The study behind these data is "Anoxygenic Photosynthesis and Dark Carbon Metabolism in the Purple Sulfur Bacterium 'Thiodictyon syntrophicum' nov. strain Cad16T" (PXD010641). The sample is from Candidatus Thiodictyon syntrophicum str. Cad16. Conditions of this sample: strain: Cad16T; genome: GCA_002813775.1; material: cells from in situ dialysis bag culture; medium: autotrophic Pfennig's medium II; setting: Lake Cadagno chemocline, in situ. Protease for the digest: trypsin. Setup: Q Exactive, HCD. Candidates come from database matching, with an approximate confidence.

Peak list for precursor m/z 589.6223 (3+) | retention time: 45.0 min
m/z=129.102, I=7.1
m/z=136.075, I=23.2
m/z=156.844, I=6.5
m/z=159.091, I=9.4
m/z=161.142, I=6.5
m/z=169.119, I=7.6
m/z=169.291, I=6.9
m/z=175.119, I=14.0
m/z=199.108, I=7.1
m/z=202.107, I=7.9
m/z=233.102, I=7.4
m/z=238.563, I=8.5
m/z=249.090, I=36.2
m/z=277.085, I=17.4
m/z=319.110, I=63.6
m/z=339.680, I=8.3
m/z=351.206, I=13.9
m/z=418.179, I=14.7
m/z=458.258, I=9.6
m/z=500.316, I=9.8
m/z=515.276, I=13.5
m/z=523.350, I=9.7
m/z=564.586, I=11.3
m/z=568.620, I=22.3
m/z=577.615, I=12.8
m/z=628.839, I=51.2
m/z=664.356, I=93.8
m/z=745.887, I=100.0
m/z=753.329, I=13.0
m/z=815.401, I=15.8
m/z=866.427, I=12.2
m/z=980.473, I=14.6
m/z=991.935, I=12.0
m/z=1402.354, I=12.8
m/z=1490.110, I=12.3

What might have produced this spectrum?
M(+15.99)EYANLNVDEIRQR
ID confidence: 0.99

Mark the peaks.
imm. Y (136.075); y1 (175.119); a2 (249.090); b2 (277.085); y5^2 (351.206); y7^2 (458.258); y8^2 (515.276); y10^2 (628.839); y11^2 (664.356); y12^2 (745.887)

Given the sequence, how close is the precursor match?
m/z (calc) = 589.6212; error = +1.9 ppm.

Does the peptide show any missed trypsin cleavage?
Yes; the enzyme missed 1, after R12.